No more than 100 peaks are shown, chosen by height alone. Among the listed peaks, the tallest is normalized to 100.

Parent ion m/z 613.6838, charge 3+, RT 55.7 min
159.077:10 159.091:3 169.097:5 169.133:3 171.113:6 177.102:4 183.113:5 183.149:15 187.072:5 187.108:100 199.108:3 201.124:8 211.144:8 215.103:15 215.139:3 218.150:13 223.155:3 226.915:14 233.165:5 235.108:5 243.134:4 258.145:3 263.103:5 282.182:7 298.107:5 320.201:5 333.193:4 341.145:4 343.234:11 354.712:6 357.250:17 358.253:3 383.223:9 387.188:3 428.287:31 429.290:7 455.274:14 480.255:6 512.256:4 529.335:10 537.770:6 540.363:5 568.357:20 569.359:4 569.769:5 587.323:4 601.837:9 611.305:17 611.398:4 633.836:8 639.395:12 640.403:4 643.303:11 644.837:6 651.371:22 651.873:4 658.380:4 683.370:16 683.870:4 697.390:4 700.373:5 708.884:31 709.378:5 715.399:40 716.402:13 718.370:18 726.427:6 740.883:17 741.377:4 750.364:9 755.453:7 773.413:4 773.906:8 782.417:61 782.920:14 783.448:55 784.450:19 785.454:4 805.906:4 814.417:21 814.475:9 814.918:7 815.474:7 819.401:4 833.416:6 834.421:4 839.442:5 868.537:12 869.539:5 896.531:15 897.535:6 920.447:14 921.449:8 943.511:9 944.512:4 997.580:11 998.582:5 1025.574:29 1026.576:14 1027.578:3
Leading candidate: RIANLASGLEVGETPIAK - 0.99
PTMs: none; Monoisotopic mass: 1838.0262 Da; Precursor mass error: +1.9 ppm; Intensity explained: 41%; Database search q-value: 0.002; Peptide ends: one end was not made by the enzyme; Order not fixed by the main ion series: R1-N4, P15-I16, A17-K18
Fragment assignments: 218.150 = y2 | 428.287 = y4 | 529.335 = y5 | 658.380 = y6 | 715.399 = y7 | 814.475 = y8 | 943.511 = y9 | 455.274 = b4 | 568.357 = b5 | 639.395 = b6 | 320.201 = b6^2+ | 726.427 = b7 | 783.448 = b8 | 896.531 = b9 | 1025.574 = b10 | 201.124 = y2-17 | 697.390 = y7-18 | 354.712 = b7-18^2+ | 383.223 = b8-18^2+ | 540.363 = a5 | 611.398 = a6 | 755.453 = a8 | 868.537 = a9 | 997.580 = a10 | 258.145 = int(SGL) | 282.182 = int(PIA) | 387.188 = int(SGLE) | 429.290 = y4 13C | 569.359 = b5 13C | 640.403 = b6 13C | 716.402 = y7 13C | 784.450 = b8 13C | 785.454 = b8 13C2 | 815.474 = y8 13C | 869.539 = a9 13C | 897.535 = b9 13C | 944.512 = y9 13C | 998.582 = a10 13C | 1026.576 = b10 13C | 1027.578 = b10 13C2

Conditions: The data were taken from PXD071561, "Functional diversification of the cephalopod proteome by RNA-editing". Sample: Doryteuthis pealeii. The digesting enzyme was trypsin. Recorded with HCD fragmentation (instrument: Orbitrap Exploris 480).